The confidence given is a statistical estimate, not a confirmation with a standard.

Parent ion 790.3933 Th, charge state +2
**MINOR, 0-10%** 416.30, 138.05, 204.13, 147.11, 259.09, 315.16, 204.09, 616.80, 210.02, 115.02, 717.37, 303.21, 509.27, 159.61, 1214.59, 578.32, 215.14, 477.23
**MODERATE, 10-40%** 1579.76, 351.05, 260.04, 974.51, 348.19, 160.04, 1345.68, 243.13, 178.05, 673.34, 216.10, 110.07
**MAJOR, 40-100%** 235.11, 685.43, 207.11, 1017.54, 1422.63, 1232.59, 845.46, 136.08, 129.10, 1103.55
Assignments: [(147.11, "y1"), (303.21, "y2"), (416.30, "y3"), (685.43, "y6"), (845.46, "y7"), (974.51, "y8"), (1103.55, "y9"), (1232.59, "y10"), (616.80, "y10^2+"), (1345.68, "y11"), (673.34, "y11^2+"), (235.11, "b2"), (348.19, "b3"), (477.23, "b4"), (129.10, "y1-H2O"), (1214.59, "y10-H2O"), (207.11, "a2"), (215.14, "internal-TL"), (243.13, "internal-LE"), (259.09, "internal-EE"), (136.08, "immonium Y")]
Possible identities:
1) AYLEEEC(cam)PATLRK (high, 99%)
Monoisotopic mass: 1578.7712 Da | Mass error: +0.5 ppm | Bonds covered: 9 of 12 | Protein match: Zinc-alpha-2-glycoprotein (AZGP1, P25311) | Residues the ladder does not order: A1-Y2, P8-T10

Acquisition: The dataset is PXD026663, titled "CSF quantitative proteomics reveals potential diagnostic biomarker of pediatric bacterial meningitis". The biological source of the sample is Homo sapiens. Enzymatic digestion was performed using trypsin. For these measurements the instrument was Q Exactive. Multiply charged fragments may be listed at their singly charged m/z, since the data were charge-deconvoluted.